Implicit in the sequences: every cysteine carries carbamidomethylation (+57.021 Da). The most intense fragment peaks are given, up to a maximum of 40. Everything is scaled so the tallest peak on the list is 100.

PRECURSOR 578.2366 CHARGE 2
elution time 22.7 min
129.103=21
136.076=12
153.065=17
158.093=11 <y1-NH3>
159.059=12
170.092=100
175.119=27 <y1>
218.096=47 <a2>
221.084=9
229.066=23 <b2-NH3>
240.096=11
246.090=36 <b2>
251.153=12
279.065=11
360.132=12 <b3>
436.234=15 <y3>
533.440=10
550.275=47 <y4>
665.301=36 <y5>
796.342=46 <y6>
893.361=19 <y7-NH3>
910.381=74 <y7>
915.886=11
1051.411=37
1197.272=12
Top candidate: NMNMDNFNR
P(correct): 99%
PTMs: none
Molecular formula: C45H70N16O16S2
Calculated mass: 1154.4597 Da
Precursor error: -0.9 ppm
Intensity explained: 59%
Bond coverage: 6 of 8
Precursor neutral mass: 1154.459 Da
Stretches of unproven order: N1-M2, F7-N8

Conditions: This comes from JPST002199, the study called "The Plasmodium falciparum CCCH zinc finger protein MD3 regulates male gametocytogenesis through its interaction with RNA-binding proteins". The study asks how the CCCH zinc finger protein MD3 controls male gametocyte development in Plasmodium falciparum. Proximity labelling (BioID) of MD3 in gametocytes, followed by mass spectrometry of the biotinylated proteins, was used to map its interaction network. Sample details: organism: Plasmodium falciparum. Proteins were cut into peptides with trypsin. Acquired with HCD fragmentation.